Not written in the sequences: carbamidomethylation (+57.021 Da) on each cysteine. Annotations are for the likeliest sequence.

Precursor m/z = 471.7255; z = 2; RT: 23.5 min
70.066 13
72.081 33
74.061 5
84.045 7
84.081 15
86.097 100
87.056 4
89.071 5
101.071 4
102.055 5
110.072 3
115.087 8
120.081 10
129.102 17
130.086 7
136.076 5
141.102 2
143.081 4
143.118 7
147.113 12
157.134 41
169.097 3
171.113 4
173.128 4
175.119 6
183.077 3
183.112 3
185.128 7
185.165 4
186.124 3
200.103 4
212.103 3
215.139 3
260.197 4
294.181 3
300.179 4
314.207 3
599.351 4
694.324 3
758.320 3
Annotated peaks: y1+ at 147.113, y2+ at 294.181, y6+ at 758.320, b2+ at 185.128, y1-H2O+ at 129.102, y1-NH3+ at 130.086, y6-CH4SO+ at 694.324, a2+ at 157.134, int(LG-CO) at 143.118, int(LG) at 171.113, immonium E-H2O at 84.045, immonium K-NH3 at 84.081, immonium L/I at 86.097, immonium E at 102.055, immonium F at 120.081
Suggested sequence: ALGM(ox)EMFK (about even, 55%); else ALGMEM(ox)FK (less likely, 35%)
Source protein: inorganic diphosphatase (ppaC, B6ES08)
Position in protein: 177-184
Measured neutral mass: 941.436 Da

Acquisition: Material from Aliivibrio salmonicida LFI1238 was analysed. Sample details: strain: LFI1238; medium: minimal medium with 1% beta-chitin as sole carbon source; time: mid-exponential phase. enzyme=trypsin. Instrument = Q Exactive; fragmentation = HCD.